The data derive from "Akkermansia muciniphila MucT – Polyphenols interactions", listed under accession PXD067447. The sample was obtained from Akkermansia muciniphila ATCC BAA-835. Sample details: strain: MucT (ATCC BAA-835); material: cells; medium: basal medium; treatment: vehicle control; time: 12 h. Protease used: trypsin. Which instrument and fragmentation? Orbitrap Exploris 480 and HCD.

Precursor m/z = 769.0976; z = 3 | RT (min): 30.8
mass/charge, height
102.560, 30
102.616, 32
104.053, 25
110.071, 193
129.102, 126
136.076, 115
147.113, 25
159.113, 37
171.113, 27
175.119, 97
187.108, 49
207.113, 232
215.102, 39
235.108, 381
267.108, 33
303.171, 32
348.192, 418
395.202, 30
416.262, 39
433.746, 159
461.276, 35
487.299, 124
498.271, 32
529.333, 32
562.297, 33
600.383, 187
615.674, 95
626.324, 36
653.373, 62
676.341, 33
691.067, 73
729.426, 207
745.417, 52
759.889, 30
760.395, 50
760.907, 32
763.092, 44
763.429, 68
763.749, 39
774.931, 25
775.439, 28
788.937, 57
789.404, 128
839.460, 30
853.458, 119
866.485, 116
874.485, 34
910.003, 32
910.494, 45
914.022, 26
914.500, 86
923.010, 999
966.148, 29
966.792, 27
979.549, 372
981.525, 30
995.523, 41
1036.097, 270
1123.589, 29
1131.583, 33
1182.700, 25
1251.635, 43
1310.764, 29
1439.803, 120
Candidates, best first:
* AYLLPIRVQGAGAEHEIAAAVR (0.99)
Calculated mass: 2304.2702 Da
Intensity explained: 82%
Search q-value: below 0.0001
Source protein: Exodeoxyribonuclease 7 large subunit (xseA, B2UMI1)
Residues: 173-194
Order taken from the database: I6-Q9, G10-A11, G12-A13, A19-V21
Annotation: y1 at 175.119, y4 at 416.262, y5 at 487.299, y6 at 600.383, y7 at 729.426, y8 at 866.485, y8++ at 433.746, y9 at 995.523, y9++ at 498.271, y11 at 1123.589, y11++ at 562.297, y13 at 1251.635, y13++ at 626.324, y17++ at 874.485, y18++ at 923.010, y19++ at 979.549, y19+++ at 653.373, y20++ at 1036.097, y20+++ at 691.067, y21+++ at 745.417, b2 at 235.108, b3 at 348.192, b4 at 461.276, b11 at 1182.700, b13 at 1310.764, b14 at 1439.803, b15++ at 788.937, b16++ at 853.458, b17++ at 910.003, y18-NH3++ at 914.500, a2 at 207.113, prec-H2O+++ at 763.092, prec-NH3+++ at 763.429, internal-AV at 171.113, internal-EH at 267.108, H immonium at 110.071, Y immonium at 136.076